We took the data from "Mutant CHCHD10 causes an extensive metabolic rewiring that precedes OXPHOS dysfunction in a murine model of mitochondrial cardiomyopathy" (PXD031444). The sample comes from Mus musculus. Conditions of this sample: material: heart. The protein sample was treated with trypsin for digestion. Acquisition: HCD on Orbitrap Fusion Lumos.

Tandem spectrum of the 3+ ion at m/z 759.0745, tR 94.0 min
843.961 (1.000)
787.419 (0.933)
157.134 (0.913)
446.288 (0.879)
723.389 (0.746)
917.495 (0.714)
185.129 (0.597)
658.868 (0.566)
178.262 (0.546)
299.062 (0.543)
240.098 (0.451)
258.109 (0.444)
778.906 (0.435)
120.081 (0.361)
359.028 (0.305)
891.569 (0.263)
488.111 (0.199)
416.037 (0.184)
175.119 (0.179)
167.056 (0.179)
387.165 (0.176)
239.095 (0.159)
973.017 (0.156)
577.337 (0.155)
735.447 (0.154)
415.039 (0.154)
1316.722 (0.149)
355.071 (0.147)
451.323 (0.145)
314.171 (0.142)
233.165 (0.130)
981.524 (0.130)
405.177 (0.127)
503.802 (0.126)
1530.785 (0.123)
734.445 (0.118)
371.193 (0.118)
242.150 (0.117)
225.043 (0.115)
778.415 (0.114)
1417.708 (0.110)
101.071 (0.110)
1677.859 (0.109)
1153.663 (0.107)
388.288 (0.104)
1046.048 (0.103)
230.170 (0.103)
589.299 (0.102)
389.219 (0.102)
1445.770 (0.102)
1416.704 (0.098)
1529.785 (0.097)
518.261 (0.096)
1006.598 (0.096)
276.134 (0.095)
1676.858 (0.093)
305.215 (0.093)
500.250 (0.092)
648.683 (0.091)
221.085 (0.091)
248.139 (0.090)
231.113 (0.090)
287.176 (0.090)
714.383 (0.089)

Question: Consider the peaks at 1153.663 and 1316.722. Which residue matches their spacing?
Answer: For a gap of 163.059, the match is tyrosine (Y), with residue mass 163.063.

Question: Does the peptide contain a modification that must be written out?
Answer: Yes - a TMTpro tag on K15.

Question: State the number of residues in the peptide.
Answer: Residues: 16.

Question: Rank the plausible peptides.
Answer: ALEQFLQEYFDGNLK[TMTpro]R
Conf.: 99%
Next best: none in contention

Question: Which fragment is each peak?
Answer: 101.07 [Q immonium] | 120.08 [F immonium] | 157.13 [a2] | 175.12 [y1] | 185.13 [b2] | 240.10 [internal-EQ-H2O] | 242.15 [internal-LQ] | 248.14 [internal-QF-CO] | 258.11 [internal-EQ] | 276.13 [internal-QF] | 305.22 [intact tag] | 314.17 [b3] | 371.19 [internal-LEQ] | 387.17 [internal-EQF-H2O] | 389.22 [internal-QFL] | 405.18 [internal-EQF] | 446.29 [y5^2+] | 503.80 [y6^2+] | 518.26 [internal-LEQF] | 577.34 [y7^2+] | 589.30 [b5] | 658.87 [y8^2+] | 714.38 [y9-H2O^2+] | 723.39 [y9^2+] | 778.42 [y10-H2O^2+] | 778.91 [y10-NH3^2+] | 787.42 [y10^2+] | 843.96 [y11^2+] | 891.57 [y5] | 917.50 [y12^2+] | 973.02 [y13-NH3^2+] | 981.52 [y13^2+] | 1006.60 [y6] | 1046.05 [y14^2+] | 1153.66 [y7] | 1316.72 [y8] | 1445.77 [y9]

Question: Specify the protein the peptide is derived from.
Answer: Protein disulfide-isomerase A3 (Pdia3, P27773), residues 348 to 363.